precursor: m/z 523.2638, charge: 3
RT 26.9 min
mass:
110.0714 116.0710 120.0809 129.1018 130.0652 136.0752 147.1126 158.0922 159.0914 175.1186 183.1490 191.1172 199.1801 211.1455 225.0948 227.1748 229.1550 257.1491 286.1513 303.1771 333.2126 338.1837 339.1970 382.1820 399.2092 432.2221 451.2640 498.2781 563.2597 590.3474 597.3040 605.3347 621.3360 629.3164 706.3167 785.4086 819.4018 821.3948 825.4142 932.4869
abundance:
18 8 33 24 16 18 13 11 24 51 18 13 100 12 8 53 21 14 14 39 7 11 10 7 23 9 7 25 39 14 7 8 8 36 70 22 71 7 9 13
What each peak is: 175.1186 [y1 +R], 399.2092 [y3 +SH], 498.2781 [y4 +V], 629.3164 [y5 +M], 785.4086 [y7 +GV], 211.1455 [b2 +[Delta:H(2)C(2)]-LA], 597.3040 [b6], 158.0922 [y1-NH3], 382.1820 [y3-NH3], 563.2597 [y10-NH3++], 183.1490 [a2], 110.0714 [immonium H], 159.0914 [immonium W]
Plausible peptides: {"[Delta:H(2)C(2)]-LAQSNGWGVMVSHR": "85%", "something else": "15%"}
Modifications: an acetaldehyde adduct on the N-terminus
Matched intensity: 32%
Bond coverage: 7 of 13

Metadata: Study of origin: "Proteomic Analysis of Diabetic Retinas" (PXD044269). This sample is of Mus musculus origin. The sample: strain: C57BL/6J; material: retina; extract: global proteome (no glycan enrichment). Proteins were cut into peptides with trypsin. Fragment spectra were generated by HCD and measured on LTQ Orbitrap Velos.